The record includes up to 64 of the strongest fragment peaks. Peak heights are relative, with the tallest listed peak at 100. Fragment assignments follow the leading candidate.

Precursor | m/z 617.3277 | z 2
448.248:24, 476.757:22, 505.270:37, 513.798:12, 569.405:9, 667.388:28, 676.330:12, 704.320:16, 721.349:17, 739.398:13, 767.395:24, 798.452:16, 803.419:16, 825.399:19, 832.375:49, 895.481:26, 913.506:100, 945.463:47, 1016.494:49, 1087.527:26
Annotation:
832.375: b8
1016.494: b10
945.463: b9
505.270: y10 2+
667.388: y6
895.481: y8
1087.527: b11
448.248: y8 2+
476.757: y9 2+
704.320: b7
Candidate: [-17.0265]-QIGGPMHQLAAK, probability 0.99
Modifications: cyclisation to pyroglutamate on the N-terminus
Formula: C54H88N16O15S
Monoisotopic mass: 1232.6336 Da
Error: +5.9 ppm
Share of listed intensity explained: 58%
Bond coverage: 9 of 11
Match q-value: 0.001
Neutral mass: 1232.641 Da
Order taken from the database: Q1-I2, P5-M6

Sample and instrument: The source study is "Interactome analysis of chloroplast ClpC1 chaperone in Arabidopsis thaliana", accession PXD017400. Sample from Arabidopsis thaliana. Conditions of this sample: material: rosette leaf, StrepTactin affinity eluate. Enzyme: trypsin. Recorded on Q Exactive.